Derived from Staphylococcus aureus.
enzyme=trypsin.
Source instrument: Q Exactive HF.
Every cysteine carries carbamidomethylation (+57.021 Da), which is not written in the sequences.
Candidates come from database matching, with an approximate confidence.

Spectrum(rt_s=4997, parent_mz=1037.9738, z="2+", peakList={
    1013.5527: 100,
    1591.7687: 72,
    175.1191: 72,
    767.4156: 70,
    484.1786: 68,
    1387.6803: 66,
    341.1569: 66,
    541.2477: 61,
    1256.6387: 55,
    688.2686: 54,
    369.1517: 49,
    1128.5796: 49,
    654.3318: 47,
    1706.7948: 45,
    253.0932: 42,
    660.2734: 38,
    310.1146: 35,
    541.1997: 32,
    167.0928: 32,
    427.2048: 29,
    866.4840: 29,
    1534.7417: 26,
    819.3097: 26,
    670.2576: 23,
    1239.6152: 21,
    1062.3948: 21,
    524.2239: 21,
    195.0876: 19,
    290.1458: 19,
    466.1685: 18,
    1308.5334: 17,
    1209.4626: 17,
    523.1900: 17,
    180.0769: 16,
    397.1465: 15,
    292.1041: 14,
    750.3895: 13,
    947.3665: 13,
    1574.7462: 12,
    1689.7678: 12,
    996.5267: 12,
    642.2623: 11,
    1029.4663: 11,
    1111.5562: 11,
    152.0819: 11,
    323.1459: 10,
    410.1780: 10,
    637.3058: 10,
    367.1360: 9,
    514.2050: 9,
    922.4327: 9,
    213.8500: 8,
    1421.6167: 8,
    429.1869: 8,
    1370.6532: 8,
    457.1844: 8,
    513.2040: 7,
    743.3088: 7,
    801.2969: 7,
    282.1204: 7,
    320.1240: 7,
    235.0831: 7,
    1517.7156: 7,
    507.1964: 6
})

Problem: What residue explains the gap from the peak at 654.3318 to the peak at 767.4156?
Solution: The difference is 113.0838, which corresponds to leucine or isoleucine (L/I), residue mass 113.0841.

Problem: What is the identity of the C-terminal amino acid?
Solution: That is arginine (R).

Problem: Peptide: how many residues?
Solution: Residue count: 18.

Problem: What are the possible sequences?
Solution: SSGHDGFMQDFVLLNHDR
Estimated confidence: very high

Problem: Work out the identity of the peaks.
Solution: 175.1191 y1; 290.1458 y2; 427.2048 y3; 541.2477 y4; 654.3318 y5; 767.4156 y6; 866.4840 y7; 1013.5527 y8; 1128.5796 y9; 1256.6387 y10; 1387.6803 y11; 1534.7417 y12; 1591.7687 y13; 1706.7948 y14; 922.4327 y15++; 369.1517 b4; 484.1786 b5; 541.1997 b6; 688.2686 b7; 819.3097 b8; 947.3665 b9; 1062.3948 b10; 1209.4626 b11; 1308.5334 b12; 1421.6167 b13; 410.1780 y3-NH3; 524.2239 y4-NH3; 637.3058 y5-NH3; 750.3895 y6-NH3; 996.5267 y8-NH3; 1111.5562 y9-NH3; 1239.6152 y10-NH3; 1370.6532 y11-NH3; 1517.7156 y12-NH3; 1574.7462 y13-NH3; 1689.7678 y14-NH3; 466.1685 b5-H2O; 523.1900 b6-H2O; 670.2576 b7-H2O; 801.2969 b8-H2O; 341.1569 a4; 513.2040 a6; 660.2734 a7; 1029.4663 p-NH3++; 167.0928 int(GH-CO); 195.0876 int(GH); 253.0932 int(HD); 282.1204 int(SGH); 310.1146 int(GHD); 320.1240 int(DGF); 367.1360 int(NHD); 397.1465 int(SGHD); 457.1844 int(HDGF)

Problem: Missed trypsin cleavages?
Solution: None present.

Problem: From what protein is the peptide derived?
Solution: Ribulose-5-phosphate reductase (gutB_5, A0A0D1EYX3), residues 110 to 127 (other genes whose proteins hold it: 4).

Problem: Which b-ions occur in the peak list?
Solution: b4, b5, b6, b7, b8, b9, b10, b11, b12 and b13.